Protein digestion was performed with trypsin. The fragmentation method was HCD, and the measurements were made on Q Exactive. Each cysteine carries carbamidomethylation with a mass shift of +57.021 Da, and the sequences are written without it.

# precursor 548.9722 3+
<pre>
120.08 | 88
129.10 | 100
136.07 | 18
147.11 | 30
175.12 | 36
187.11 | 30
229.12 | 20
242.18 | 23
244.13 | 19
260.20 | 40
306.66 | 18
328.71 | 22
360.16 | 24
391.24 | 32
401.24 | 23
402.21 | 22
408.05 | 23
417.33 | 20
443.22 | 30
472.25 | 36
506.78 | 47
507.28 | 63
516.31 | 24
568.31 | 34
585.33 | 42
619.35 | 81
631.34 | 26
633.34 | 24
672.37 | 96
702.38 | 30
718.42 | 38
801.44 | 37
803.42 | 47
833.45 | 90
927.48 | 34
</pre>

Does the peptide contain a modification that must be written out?
Modifications to report: none.

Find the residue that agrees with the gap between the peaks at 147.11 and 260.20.
The residue matching the gap of 113.09 is leucine or isoleucine (L/I), residue mass 113.08.

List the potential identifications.
1) LKTAGNVQDVLDMLK 99%

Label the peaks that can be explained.
| m/z | ion |
|---|---|
| 129.10 | y1-H2O |
| 147.11 | y1 |
| 242.18 | b2 |
| 260.20 | y2 |
| 360.16 | int(LDM) |
| 391.24 | y3 |
| 443.22 | int(DVLD) |
| 472.25 | y8-H2O++ |
| 568.31 | b6-NH3 |
| 585.33 | b6 |
| 619.35 | y5 |
| 718.42 | y6 |
| 833.45 | y7 |
| 927.48 | b9 |

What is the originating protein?
Mannitol-specific phosphotransferase enzyme IIA component (mtlA, B0MBD8, Anaerostipes caccae), residues 603 to 617.

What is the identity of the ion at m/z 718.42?
That peak, m/z 718.42, is y6: the last 6 residues (VLDMLK), charge 1+.

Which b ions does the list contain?
b2, b6 and b9.

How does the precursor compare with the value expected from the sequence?
The calculated value is m/z 548.9712, and the resulting error is +1.9 ppm.